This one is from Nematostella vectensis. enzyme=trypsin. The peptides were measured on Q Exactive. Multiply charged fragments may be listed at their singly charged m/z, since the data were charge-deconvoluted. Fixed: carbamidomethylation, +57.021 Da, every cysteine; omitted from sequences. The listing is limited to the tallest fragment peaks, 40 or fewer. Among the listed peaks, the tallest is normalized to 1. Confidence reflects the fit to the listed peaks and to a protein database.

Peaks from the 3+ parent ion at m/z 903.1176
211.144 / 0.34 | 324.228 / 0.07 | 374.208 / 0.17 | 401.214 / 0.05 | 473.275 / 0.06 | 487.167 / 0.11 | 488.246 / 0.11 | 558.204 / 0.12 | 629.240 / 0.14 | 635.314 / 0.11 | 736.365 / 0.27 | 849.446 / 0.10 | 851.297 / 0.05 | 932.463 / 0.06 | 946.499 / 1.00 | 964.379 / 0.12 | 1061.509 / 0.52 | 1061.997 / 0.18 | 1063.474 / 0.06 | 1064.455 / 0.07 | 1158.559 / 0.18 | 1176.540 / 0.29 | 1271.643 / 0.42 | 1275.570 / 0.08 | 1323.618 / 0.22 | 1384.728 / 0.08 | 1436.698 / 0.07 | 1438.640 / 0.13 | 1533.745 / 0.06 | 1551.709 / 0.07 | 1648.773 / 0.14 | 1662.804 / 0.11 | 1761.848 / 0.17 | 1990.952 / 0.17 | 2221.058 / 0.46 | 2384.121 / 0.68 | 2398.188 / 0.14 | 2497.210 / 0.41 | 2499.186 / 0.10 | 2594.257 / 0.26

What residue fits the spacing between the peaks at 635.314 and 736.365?
The peaks are 101.051 apart, matching threonine (T) with residue mass 101.048.

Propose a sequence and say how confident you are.
IPLYVMGRDPEIFDDPLTFSPER
Estimated probability: 0.99
Alternatives: none close

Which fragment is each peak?
211.144 -> b2, 324.228 -> b3, 374.208 -> PLY internal, 401.214 -> y3, 473.275 -> PLYV internal, 488.246 -> y4, 635.314 -> y5, 736.365 -> y6, 849.446 -> y7, 946.499 -> y8, 1271.643 -> b11, 1323.618 -> y11, 1384.728 -> b12, 1436.698 -> y12, 1662.804 -> y14, 1761.848 -> b15, 1990.952 -> y17, 2221.058 -> y19, 2384.121 -> y20, 2497.210 -> y21, 2594.257 -> y22

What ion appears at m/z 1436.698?
Ion: y12. m/z: 1436.698. Corresponds to the last 12 residues (IFDDPLTFSPER), charge 1+.

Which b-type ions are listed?
b2, b3, b11, b12 and b15.

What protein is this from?
Cholesterol side-chain cleavage enzyme, mitochondrial (NEMVEDRAFT_v1g140839, A7T0U5), residues 373 to 395; it is shared, with other genes numbering 1.

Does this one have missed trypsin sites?
1 altogether: after R8.